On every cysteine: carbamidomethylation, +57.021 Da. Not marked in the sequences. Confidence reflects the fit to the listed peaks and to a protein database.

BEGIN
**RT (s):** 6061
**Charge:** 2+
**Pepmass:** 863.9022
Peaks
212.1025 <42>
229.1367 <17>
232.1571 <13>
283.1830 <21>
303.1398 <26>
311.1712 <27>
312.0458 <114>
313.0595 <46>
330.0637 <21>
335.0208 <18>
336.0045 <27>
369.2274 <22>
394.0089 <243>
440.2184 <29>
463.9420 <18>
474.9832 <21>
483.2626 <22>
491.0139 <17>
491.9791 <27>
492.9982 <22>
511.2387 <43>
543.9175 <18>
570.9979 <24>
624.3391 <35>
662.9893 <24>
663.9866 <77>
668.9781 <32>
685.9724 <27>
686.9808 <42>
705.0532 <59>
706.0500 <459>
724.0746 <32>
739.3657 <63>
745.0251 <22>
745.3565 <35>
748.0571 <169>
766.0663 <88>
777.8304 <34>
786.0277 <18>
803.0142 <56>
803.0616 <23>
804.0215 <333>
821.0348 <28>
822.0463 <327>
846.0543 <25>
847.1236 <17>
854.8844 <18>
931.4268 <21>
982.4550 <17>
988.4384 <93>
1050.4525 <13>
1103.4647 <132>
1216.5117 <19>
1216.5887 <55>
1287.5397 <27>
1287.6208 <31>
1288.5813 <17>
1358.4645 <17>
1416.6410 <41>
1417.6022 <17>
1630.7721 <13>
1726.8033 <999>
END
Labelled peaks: y8 (745.3565); y10 +GE (931.4268); y11 +G (988.4384); y12 +D (1103.4647); y15 +EAI (1416.6410); b3 +PGG (212.1025); b4 +V (311.1712); b5 +E (440.2184); b7 +AI (624.3391); b8 +D (739.3657); b11 +GGE (982.4550); prec-18^2 (854.8844); prec (1726.8033)
Shortlist: {"PGGVEAIDGGEQAGGAEGR": "90%"}
Formula: C69H111N23O29 | Monoisotopic mass: 1725.7918 Da | Precursor error: -1.1 ppm | Cleavages seen: 7 of 18 | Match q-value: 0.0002 | Neutral mass: 1725.790 Da | Stretches of unproven order: P1-G3, A6-I7, G10-E11, Q12-R19

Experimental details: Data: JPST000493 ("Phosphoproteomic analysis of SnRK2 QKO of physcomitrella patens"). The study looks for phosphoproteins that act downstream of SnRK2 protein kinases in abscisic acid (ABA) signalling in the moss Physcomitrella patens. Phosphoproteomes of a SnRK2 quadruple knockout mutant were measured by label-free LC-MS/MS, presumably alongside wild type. Experimental condition: organism: Physcomitrella patens. The proteins had been digested by trypsin. Instrument for these spectra: TripleTOF 5600.